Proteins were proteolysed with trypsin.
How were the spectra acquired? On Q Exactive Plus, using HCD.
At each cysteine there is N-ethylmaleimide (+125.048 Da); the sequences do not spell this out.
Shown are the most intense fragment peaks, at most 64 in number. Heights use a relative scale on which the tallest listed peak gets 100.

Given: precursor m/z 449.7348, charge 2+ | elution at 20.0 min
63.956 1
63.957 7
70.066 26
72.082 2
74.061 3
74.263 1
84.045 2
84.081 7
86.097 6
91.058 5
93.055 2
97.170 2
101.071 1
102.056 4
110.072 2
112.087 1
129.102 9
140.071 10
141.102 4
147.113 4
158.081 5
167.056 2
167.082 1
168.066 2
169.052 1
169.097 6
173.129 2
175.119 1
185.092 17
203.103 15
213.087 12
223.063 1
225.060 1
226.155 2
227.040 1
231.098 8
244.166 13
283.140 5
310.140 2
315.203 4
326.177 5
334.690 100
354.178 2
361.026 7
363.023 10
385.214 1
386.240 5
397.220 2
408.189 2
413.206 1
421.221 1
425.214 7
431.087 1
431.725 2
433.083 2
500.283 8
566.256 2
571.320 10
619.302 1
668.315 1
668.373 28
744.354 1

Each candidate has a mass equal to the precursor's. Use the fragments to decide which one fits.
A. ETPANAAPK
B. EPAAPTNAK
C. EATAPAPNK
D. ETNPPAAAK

Which one? A, ETPANAAPK. Matches (b and y ions) = 10 for A, 2 for B, 2 for C and 5 for D.

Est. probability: 99%
Explained peaks: immonium P 70.07; immonium T 74.06; immonium E-H2O 84.05; immonium K-NH3 84.08; a1 102.06; y1-H2O 129.10; internal PA-CO 141.10; y1 147.11; internal PA 169.10; a2 203.10; b2-H2O 213.09; y2-H2O 226.16; b2 231.10; y2 244.17; internal PAN 283.14; b3-H2O 310.14; y3 315.20; y7-NH3 2+ 326.18; y7 2+ 334.69; internal PANA 354.18; y8 2+ 385.21; y4 386.24; internal PANAA 425.21; y5 500.28; b6-H2O 566.26; y6 571.32; y7 668.37